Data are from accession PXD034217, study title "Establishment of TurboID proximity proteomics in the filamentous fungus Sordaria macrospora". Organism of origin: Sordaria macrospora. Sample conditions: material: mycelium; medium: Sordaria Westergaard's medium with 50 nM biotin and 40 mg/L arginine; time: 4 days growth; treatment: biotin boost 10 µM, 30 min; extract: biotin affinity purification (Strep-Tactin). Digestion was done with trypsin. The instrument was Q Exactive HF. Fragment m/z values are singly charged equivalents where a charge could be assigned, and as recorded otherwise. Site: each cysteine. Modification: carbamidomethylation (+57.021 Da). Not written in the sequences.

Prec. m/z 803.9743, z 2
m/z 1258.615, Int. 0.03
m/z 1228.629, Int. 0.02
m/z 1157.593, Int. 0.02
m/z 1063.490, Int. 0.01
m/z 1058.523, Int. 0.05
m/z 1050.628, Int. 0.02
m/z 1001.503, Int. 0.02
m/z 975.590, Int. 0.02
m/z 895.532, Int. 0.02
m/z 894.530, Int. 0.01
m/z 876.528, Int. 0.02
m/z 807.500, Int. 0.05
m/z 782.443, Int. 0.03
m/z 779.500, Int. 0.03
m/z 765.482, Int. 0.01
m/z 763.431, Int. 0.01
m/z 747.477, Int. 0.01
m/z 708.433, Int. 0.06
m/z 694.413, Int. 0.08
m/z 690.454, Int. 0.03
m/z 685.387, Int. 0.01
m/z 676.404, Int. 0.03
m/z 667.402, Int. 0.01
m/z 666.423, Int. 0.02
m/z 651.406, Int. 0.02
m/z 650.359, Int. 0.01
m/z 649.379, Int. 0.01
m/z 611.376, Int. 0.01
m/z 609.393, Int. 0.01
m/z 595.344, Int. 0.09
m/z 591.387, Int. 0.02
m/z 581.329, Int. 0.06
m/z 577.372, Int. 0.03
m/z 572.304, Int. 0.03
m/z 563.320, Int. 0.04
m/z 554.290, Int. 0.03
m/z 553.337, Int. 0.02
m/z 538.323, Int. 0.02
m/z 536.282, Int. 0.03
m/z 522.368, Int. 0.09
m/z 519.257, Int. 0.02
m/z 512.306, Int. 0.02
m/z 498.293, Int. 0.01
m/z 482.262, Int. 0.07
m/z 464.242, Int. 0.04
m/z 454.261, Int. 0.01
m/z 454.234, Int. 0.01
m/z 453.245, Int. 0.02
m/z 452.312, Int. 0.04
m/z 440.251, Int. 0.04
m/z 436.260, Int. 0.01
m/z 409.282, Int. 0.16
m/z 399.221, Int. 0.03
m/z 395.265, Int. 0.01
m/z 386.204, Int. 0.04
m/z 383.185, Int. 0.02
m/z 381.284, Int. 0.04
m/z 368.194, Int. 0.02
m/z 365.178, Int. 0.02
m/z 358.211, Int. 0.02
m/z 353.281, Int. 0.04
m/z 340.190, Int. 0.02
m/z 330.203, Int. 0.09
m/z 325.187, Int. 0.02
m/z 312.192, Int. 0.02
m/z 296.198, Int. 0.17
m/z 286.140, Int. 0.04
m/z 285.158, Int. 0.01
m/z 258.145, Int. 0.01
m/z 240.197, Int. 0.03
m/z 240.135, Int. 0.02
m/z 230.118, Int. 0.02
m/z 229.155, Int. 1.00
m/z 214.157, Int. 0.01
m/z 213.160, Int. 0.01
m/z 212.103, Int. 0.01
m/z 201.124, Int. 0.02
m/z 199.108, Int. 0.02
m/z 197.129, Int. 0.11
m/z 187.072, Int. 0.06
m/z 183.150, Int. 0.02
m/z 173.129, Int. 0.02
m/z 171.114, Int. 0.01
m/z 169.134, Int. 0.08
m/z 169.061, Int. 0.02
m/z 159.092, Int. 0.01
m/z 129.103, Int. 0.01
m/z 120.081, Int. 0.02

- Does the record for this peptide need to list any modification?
  None.

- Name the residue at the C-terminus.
  That is leucine or isoleucine (L/I).

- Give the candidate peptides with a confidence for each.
  EGVPVVLISVGVGATPL
How sure: 99%

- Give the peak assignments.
  169.061 b2-H2O, 169.134 internal VP-CO, 171.114 internal TP-CO, 173.129 internal IS-CO, 187.072 b2, 197.129 internal VP, 199.108 internal TP, 201.124 internal IS, 213.160 internal VL, 229.155 y2, 258.145 a3, 285.158 internal GVGA, 286.140 b3, 296.198 internal VPV, 312.192 y3-H2O, 330.203 y3, 395.265 internal VPVV, 409.282 internal PVVL, 440.251 y5-H2O, 482.262 b5, 522.368 internal PVVLI, 553.337 a6, 563.320 b6-H2O, 581.329 b6, 666.423 a7, 676.404 b7-H2O, 694.413 b7, 779.500 a8, 782.443 y9-H2O, 807.500 b8, 876.528 b9-H2O, 894.530 b9, 895.532 y10-H2O, 975.590 b10-H2O, 1050.628 b11

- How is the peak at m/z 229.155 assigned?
  For m/z 229.155, the assignment is y2: the last 2 residues (PL), charge 1+.